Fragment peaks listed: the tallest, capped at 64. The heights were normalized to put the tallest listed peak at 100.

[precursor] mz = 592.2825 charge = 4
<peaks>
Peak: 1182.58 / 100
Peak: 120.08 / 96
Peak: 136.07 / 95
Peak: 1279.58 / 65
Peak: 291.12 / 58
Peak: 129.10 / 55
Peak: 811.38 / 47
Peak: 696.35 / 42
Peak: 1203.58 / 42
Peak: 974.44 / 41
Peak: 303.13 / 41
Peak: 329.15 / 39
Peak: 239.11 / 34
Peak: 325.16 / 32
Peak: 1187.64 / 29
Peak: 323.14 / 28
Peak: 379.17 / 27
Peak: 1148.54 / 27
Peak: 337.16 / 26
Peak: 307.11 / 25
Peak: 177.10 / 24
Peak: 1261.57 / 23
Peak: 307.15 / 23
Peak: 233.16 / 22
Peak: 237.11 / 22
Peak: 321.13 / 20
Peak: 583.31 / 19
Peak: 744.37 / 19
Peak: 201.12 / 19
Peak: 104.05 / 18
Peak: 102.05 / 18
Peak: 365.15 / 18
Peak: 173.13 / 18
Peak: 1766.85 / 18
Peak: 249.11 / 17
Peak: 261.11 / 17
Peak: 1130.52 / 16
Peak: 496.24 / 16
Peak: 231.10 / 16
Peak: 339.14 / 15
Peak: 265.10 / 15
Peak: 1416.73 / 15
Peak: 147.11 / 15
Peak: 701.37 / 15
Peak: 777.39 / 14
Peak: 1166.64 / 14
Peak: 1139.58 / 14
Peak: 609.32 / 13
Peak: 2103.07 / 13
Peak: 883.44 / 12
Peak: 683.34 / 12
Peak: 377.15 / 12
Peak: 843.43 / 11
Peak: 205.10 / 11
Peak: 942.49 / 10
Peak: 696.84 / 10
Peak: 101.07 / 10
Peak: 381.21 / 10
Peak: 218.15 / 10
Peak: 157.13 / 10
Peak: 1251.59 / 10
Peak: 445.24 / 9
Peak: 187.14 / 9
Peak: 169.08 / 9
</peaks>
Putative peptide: THFGGGKTTGFGMIYDSLDYAK
P(correct): 99%
Formula: C107H156N26O33S
Monoisotopic mass: 2365.1049 Da
Order not shown by the fragments: T1-H2, F3-G12
Identified fragments:
<peaks>
Peak: 1182.58 / 100 ?
Peak: 120.08 / 96 imm. F
Peak: 136.07 / 95 imm. Y
Peak: 1279.58 / 65 b(13)+
Peak: 291.12 / 58 ?
Peak: 129.10 / 55 y(1)-H2O+
Peak: 811.38 / 47 y(7)+
Peak: 696.35 / 42 y(6)+
Peak: 1203.58 / 42 ?
Peak: 974.44 / 41 y(8)+
Peak: 303.13 / 41 ?
Peak: 329.15 / 39 ?
Peak: 239.11 / 34 b(2)+
Peak: 325.16 / 32 ?
Peak: 1187.64 / 29 ?
Peak: 323.14 / 28 ?
Peak: 379.17 / 27 ?
Peak: 1148.54 / 27 b(12)+
Peak: 337.16 / 26 ?
Peak: 307.11 / 25 ?
Peak: 177.10 / 24 ?
Peak: 1261.57 / 23 b(13)-H2O+
Peak: 307.15 / 23 ?
Peak: 233.16 / 22 ?
Peak: 237.11 / 22 ?
Peak: 321.13 / 20 ?
Peak: 583.31 / 19 ?
Peak: 744.37 / 19 ?
Peak: 201.12 / 19 y(2)-NH3+
Peak: 104.05 / 18 imm. M
Peak: 102.05 / 18 ?
Peak: 365.15 / 18 ?
Peak: 173.13 / 18 ?
Peak: 1766.85 / 18 ?
Peak: 249.11 / 17 ?
Peak: 261.11 / 17 ?
Peak: 1130.52 / 16 b(12)-H2O+
Peak: 496.24 / 16 y(4)+
Peak: 231.10 / 16 ?
Peak: 339.14 / 15 ?
Peak: 265.10 / 15 ?
Peak: 1416.73 / 15 ?
Peak: 147.11 / 15 y(1)+
Peak: 701.37 / 15 ?
Peak: 777.39 / 14 ?
Peak: 1166.64 / 14 ?
Peak: 1139.58 / 14 ?
Peak: 609.32 / 13 y(5)+
Peak: 2103.07 / 13 ?
Peak: 883.44 / 12 ?
Peak: 683.34 / 12 ?
Peak: 377.15 / 12 ?
Peak: 843.43 / 11 ?
Peak: 205.10 / 11 ?
Peak: 942.49 / 10 ?
Peak: 696.84 / 10 b(14)++
Peak: 101.07 / 10 ?
Peak: 381.21 / 10 y(3)+
Peak: 218.15 / 10 y(2)+
Peak: 157.13 / 10 ?
Peak: 1251.59 / 10 a(13)+
Peak: 445.24 / 9 ?
Peak: 187.14 / 9 ?
Peak: 169.08 / 9 ?
</peaks>

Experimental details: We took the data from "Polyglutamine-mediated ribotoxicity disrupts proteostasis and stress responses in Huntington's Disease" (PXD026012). The study's record names Homo sapiens and Mus musculus. Proteolytic enzyme: trypsin. Fragment m/z values are singly charged equivalents where a charge could be assigned, and as recorded otherwise.